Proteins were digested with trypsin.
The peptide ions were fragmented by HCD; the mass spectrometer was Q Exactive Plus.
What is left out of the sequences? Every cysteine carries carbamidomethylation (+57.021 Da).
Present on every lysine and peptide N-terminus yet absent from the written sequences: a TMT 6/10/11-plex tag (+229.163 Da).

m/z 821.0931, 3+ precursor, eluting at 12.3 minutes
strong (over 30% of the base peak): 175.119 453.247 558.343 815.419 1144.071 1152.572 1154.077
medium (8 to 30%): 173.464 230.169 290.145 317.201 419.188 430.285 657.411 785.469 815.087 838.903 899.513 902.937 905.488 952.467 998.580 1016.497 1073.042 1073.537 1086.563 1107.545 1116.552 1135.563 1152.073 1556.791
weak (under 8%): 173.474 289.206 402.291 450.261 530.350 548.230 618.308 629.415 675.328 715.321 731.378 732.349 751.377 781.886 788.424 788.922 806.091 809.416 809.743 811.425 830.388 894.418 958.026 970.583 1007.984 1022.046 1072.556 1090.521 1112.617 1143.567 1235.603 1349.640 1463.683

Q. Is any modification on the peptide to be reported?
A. No, nothing to report.

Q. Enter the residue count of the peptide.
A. 17 residues.

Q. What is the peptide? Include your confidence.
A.
1. SLQVQNVNNQSDKEEDR | 0.99

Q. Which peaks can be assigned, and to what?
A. 175.119 [y1+], 230.169 [whole tag], 289.206 [a1+], 290.145 [y2+], 317.201 [b1+], 402.291 [a2+], 419.188 [y3+], 430.285 [b2+], 453.247 [y5++], 530.350 [a3+], 548.230 [y4+], 558.343 [b3+], 618.308 [y8++], 629.415 [a4+], 657.411 [b4+], 675.328 [y9++], 731.378 [internal DKEE], 732.349 [y10++], 781.886 [y11++], 785.469 [b5+], 815.087 [precursor-H2O+++], 815.419 [precursor-NH3+++], 830.388 [y12-NH3++], 838.903 [y12++], 894.418 [y13-NH3++], 899.513 [b6+], 902.937 [y13++], 905.488 [y5+], 952.467 [y14++], 970.583 [a7+], 998.580 [b7+], 1007.984 [y15-NH3++], 1016.497 [y15++], 1022.046 [b14++], 1073.042 [y16++], 1073.537 [y16++ iso1], 1086.563 [b15++], 1090.521 [y7-NH3+], 1107.545 [y7+], 1112.617 [b8+], 1135.563 [b16-NH3++], 1144.071 [b16++], 1235.603 [y8+], 1349.640 [y9+], 1463.683 [y10+], 1556.791 [b12+]

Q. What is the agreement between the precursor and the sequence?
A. By calculation the m/z is 821.0943, which means an error of -1.4 ppm.

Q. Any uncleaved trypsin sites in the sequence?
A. 1; cleavage was missed after K13.